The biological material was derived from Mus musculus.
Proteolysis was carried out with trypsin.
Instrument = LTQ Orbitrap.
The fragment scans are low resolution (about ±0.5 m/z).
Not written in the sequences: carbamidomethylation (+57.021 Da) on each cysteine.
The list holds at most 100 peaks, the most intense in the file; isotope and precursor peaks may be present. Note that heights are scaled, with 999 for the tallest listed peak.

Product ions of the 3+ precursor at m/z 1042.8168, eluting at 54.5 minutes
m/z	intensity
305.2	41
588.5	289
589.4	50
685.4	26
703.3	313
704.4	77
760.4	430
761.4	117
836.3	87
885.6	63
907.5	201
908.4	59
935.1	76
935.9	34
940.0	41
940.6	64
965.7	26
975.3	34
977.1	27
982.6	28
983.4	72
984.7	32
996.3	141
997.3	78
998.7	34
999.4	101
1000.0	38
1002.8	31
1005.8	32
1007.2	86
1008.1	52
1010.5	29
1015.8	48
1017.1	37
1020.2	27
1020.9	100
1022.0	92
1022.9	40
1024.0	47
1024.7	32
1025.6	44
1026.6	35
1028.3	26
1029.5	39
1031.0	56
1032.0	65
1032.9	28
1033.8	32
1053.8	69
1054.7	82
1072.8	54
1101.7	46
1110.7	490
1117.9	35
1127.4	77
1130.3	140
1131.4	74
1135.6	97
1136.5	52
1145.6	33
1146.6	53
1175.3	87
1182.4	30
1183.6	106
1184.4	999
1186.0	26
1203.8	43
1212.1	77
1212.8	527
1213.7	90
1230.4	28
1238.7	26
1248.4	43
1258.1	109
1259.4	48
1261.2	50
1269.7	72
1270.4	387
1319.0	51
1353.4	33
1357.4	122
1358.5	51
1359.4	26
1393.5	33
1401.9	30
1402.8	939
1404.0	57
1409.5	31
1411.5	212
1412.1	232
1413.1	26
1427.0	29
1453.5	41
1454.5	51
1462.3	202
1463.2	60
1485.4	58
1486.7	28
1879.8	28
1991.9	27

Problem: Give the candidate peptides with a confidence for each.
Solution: ILM[+15.9949]EM[+15.9949]GEFFQVQDDYLDLFGDPSVTGK
Estimated probability: 99%

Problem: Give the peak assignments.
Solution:
305.2 y3 +TGK
588.5 y6 +PSV
703.3 y7 +D
760.4 y8 +G
907.5 y9 +F
1135.6 y11 +DL
885.6 y16++
935.1 y17++ +V
999.4 y18++ +Q
1072.8 y19++ +F
836.3 b7
983.4 b8 +F
1130.3 b9 +F
1357.4 b11 +QV
940.0 b15++
1991.9 b16 +L
996.3 b16++
1110.7 b18++ +DL
1184.4 b19++ +F
1212.8 b20++ +G
1270.4 b21++ +D
1462.3 b25++
685.4 y7-H2O
1175.3 b19-H2O++
1402.8 b24-H2O++
1411.5 b24++ or y13
589.4 y6 M+1
704.4 y7 M+1
761.4 y8 M+1
908.4 y9 M+1
1131.4 b9 M+1
1136.5 y11 M+1
1358.5 b11 M+1